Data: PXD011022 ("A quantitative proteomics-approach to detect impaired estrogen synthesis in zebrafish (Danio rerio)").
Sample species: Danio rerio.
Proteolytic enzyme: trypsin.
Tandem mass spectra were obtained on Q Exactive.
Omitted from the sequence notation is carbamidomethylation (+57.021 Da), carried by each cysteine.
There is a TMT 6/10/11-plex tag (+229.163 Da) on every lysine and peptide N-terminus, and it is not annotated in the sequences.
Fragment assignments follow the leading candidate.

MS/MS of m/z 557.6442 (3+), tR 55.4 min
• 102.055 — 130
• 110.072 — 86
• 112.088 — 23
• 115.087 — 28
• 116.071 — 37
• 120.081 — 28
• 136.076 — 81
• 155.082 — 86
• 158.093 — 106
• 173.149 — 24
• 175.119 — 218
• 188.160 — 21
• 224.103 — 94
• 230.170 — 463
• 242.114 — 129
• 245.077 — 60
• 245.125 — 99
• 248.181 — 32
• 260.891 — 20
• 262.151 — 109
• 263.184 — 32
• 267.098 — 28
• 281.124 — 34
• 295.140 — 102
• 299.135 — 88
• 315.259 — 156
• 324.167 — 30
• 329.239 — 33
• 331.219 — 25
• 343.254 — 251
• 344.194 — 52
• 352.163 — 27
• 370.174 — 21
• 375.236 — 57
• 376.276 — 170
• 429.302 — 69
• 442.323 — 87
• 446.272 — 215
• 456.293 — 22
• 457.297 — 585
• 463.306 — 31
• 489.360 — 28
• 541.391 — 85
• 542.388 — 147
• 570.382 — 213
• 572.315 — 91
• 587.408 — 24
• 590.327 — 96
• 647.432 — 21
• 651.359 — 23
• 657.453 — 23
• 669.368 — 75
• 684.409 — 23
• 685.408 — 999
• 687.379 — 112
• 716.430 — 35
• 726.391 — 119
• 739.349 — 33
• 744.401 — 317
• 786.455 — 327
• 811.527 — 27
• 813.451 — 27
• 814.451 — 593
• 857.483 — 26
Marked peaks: none
Proposed peptide: no reliable match